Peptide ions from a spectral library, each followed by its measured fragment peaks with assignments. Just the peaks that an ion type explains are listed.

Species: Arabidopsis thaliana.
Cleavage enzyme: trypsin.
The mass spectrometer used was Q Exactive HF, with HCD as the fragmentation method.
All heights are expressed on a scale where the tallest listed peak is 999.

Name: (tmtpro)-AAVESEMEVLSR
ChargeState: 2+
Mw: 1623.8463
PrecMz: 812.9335
peak_list:
- [102.055, 309, "imm(E)"]
- [104.053, 260, "imm(M)"]
- [175.119, 839, "y(1)"]
- [305.214, 999, "whole tag"]
- [348.256, 323, "a(1)"]
- [376.251, 625, "b(1)"]
- [447.289, 482, "b(2)"]
- [474.303, 564, "y(4)"]
- [546.357, 308, "b(3)"]
- [675.400, 319, "b(4)"]
- [734.385, 411, "y(6)"]
- [891.477, 531, "b(6)"]
- [950.462, 638, "y(8)"]
- [1151.557, 274, "b(8)"]
- [1249.613, 411, "y(11)"]
Chance of being right: 99%

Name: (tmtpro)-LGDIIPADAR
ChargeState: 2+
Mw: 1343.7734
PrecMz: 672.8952
peak_list:
- [158.093, 52, "y(1)-NH3"]
- [175.119, 183, "y(1)"]
- [229.130, 56, "y(2)-NH3"]
- [246.156, 999, "y(2)"]
- [284.124, 63, "int PAD"]
- [305.214, 70, "whole tag"]
- [355.162, 35, "int PADA"]
- [390.303, 57, "a(1)"]
- [418.299, 105, "b(1)"]
- [475.321, 66, "b(2)"]
- [512.247, 78, "y(5)-NH3"]
- [529.273, 101, "y(5)"]
- [590.347, 231, "b(3)"]
- [703.431, 148, "b(4)"]
- [755.441, 186, "y(7)"]
- [816.516, 82, "b(5)"]
- [927.488, 52, "y(9)"]
Chance of being right: 99%

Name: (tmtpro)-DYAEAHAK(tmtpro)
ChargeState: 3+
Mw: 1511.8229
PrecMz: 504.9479
peak_list:
- [102.055, 127, "imm(E)"]
- [110.072, 999, "imm(H)"]
- [136.076, 114, "imm(Y)"]
- [181.109, 91, "int AH-CO"]
- [209.104, 154, "int AH"]
- [305.214, 99, "whole tag"]
- [330.212, 132, "y(3)(2+)"]
- [365.729, 30, "y(4)(2+)"]
- [420.241, 201, "b(1)"]
- [451.320, 390, "y(1)"]
- [522.357, 481, "y(2)"]
- [555.309, 38, "a(2)"]
- [583.305, 200, "b(2)"]
- [626.345, 46, "a(3)"]
- [654.342, 237, "b(3)"]
- [659.415, 97, "y(3)"]
- [730.456, 30, "y(4)"]
- [755.389, 74, "a(4)"]
- [783.384, 380, "b(4)"]
- [826.422, 40, "a(5)"]
- [854.420, 235, "b(5)"]
Chance of being right: 99%